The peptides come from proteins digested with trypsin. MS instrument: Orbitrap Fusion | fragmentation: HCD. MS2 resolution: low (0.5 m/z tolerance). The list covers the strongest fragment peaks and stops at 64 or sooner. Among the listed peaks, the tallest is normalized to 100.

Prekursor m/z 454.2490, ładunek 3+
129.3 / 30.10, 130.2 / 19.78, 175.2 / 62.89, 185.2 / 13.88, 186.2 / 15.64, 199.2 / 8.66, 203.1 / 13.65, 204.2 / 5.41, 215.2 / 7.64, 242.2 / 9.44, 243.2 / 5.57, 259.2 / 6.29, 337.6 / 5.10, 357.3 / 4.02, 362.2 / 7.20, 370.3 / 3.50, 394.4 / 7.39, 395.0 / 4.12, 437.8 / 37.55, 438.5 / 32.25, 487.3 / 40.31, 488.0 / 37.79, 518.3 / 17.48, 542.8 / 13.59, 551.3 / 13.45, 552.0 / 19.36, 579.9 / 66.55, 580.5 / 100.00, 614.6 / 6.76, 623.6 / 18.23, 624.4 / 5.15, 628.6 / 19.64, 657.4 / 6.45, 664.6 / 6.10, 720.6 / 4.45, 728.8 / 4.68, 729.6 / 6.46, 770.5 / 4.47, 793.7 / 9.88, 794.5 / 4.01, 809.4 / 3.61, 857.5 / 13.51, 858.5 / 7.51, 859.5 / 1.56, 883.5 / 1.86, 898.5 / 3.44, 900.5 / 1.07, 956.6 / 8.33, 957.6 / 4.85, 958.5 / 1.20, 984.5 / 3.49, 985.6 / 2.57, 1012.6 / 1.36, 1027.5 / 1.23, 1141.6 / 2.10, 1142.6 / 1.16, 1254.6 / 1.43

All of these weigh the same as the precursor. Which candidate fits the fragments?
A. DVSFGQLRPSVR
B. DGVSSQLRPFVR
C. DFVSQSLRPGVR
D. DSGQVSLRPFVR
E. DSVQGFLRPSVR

It's D: DSGQVSLRPFVR.

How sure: very strong, 99%
Peak identities:
175.2	y1
185.2	b2-H2O
203.1	b2
242.2	b3-H2O
370.3	b4-H2O
394.4	y6++
437.8	y7++
487.3	b5 or y8++
518.3	y4
542.8	y9-H2O++ or y9-NH3++
551.3	y9++
579.9	y10++
614.6	y11-H2O++
623.6	y11++
657.4	y5-NH3
770.5	y6-NH3
857.5	y7-NH3
858.5	y7-NH3 13C
956.6	y8-NH3
957.6	y8-NH3 13C
1141.6	y10-NH3
1142.6	y10-NH3 13C